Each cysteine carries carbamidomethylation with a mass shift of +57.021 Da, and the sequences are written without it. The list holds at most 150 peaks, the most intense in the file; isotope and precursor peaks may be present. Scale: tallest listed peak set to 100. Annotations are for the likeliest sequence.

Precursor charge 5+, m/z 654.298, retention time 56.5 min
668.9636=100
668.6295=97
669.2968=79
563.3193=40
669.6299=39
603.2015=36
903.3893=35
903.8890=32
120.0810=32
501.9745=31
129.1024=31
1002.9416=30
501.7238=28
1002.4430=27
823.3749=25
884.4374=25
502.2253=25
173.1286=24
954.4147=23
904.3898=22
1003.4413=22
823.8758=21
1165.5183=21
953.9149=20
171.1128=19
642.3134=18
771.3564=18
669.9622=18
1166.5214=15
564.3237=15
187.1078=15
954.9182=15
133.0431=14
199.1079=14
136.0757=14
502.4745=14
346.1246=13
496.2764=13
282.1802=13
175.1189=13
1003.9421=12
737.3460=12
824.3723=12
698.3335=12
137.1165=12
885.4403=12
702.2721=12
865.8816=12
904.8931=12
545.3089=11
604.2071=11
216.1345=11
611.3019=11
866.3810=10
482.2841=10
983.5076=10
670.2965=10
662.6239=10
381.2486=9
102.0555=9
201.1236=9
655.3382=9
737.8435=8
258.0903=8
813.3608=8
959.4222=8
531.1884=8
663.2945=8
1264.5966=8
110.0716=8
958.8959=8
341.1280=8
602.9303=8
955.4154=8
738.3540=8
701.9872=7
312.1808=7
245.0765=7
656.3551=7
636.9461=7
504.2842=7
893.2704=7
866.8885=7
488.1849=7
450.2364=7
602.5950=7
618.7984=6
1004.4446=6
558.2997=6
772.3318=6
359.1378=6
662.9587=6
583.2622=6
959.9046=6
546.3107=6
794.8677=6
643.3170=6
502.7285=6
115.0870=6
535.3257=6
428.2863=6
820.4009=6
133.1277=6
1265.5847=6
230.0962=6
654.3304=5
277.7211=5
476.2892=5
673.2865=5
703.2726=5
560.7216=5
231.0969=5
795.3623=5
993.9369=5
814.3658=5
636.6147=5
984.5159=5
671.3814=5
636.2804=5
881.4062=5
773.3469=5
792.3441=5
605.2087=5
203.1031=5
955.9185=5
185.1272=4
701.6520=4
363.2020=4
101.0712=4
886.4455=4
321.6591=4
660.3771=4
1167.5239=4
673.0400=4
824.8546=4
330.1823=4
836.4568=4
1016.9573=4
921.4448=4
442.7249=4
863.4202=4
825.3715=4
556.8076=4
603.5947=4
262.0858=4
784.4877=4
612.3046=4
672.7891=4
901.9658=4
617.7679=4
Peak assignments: y1 175.1189, y2 312.1808, y4 482.2841, y5 642.3134, y5++ 321.6591, y6 771.3564, y7 884.4374, y7++ 442.7249, y8 983.5076, y12++ 737.3460, y13++ 794.8677, y14++ 823.3749, y15++ 903.3893, y15+++ 602.5950, y16++ 953.9149, y16+++ 636.2804, y17++ 1002.4430, y17+++ 668.6295, y18+++ 701.6520, b2 216.1345, b3 363.2020, b4 450.2364, b5 563.3193, b6 660.3771, b7 820.4009, b8 921.4448, b10 1165.5183, b10++ 583.2622, b11 1264.5966, y17-NH3++ 993.9369, b2-NH3 199.1079, b5-H2O 545.3089, a5 535.3257, internal GI 171.1128, internal SL-CO 173.1286, internal SL 201.1236, internal TE-CO 203.1031, internal PC-CO 230.0962, internal TE 231.0969, internal ED 245.0765, internal PC 258.0903, internal CT 262.0858, internal PCT-H2O 341.1280, internal TED 346.1246, internal PCT 359.1378, internal KFSL 476.2892, internal PTCGD 531.1884, internal PCTEDV 702.2721, Imm-E 102.0555, Imm-H 110.0716, Imm-F 120.0810, Imm-C(cam) 133.0431, b5-H2O M+1 546.3107, b5 M+1 564.3237, y15+++ M+1 602.9303, y16+++ M+1 636.6147, y16+++ M+2 636.9461, y5 M+1 643.3170, y17+++ M+1 668.9636, y17+++ M+2 669.2968, y17+++ M+3 669.6299, y18+++ M+1 701.9872, internal PCTEDV M+1 703.2726, y12++ M+1 737.8435, y13++ M+1 795.3623, y14++ M+1 823.8758, y14++ M+2 824.3723, y7 M+1 885.4403, y7 M+2 886.4455, y15++ M+1 903.8890, y15++ M+2 904.3898, y15++ M+3 904.8931, y16++ M+1 954.4147, y16++ M+2 954.9182, y16++ M+3 955.4154, y8 M+1 984.5159, y17++ M+1 1002.9416, y17++ M+2 1003.4413, y17++ M+3 1003.9421, b10 M+1 1166.5214, b10 M+2 1167.5239
Peptide: SKFSLPCTEDVPTCGDSCDKVLECGIHR (confidence 99%)
Mods: only the fixed ones
Theoretical neutral mass: 3266.4465 Da
Intensity explained: 67%
Backbone bonds with an ion: 21 of 27
Species: Homo sapiens
Precursor neutral mass: 3266.454 Da
Order not fixed by the main ion series: S1-K2, E9-D10, S17-K20, G25-I26

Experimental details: Source organism: Homo sapiens. Sample conditions: extract: whole proteome; method: triplex SILAC (light/medium/heavy), basic reversed-phase fractionation, Q Exactive; silac mix: light DMSO, medium lenalidomide 1 uM, heavy lenalidomide 10 uM; fraction: 03. Proteins were subjected to digestion with trypsin. The method of fragmentation was HCD.